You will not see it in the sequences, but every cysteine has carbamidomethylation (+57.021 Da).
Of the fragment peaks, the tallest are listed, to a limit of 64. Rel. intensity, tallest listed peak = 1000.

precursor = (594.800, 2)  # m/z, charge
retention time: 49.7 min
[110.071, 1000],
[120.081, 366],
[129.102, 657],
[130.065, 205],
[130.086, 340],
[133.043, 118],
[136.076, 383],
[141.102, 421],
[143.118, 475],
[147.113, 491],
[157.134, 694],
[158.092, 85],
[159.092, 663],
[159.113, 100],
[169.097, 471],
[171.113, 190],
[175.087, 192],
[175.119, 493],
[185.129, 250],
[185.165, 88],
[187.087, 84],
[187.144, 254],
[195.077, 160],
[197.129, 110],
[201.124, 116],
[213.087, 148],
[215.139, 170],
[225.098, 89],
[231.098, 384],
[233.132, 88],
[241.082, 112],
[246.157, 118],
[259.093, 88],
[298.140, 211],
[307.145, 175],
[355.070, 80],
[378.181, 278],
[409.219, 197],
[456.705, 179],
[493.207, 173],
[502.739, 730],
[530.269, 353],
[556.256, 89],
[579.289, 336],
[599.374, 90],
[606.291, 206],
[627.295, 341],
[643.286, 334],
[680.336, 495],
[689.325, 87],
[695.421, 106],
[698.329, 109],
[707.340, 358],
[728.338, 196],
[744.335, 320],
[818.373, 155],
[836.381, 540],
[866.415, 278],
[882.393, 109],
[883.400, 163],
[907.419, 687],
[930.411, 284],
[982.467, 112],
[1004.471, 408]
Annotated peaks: 147.11 y1 +K; 307.15 y2 +C; 378.18 y3 +A; 493.21 y4 +D; 606.29 y5 +L; 707.34 y6 +T; 836.38 y7 +E; 907.42 y8 +A; 1004.47 y9 +P; 502.74 y9(2+); 185.13 b2 +AL; 129.10 y1-H2O; 130.09 y1-NH3; 689.33 y6-H2O; 818.37 y7-H2O; 157.13 a2; 298.14 int(PAE); 627.30 int(PAETLD); 133.04 imm(C(cam))
Likeliest peptide: ALPAETLDACK
Estimated confidence: 99%
PTMs: only the fixed ones; Molecular formula: C50H85N13O18S; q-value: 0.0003; Stretches of unproven order: A1-L2

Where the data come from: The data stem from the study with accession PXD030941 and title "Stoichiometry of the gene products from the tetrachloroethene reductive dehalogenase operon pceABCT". Organism(s): Dehalobacter restrictus. Enzyme: trypsin. The fragmentation method was HCD, and the measurements were made on Orbitrap Exploris 480.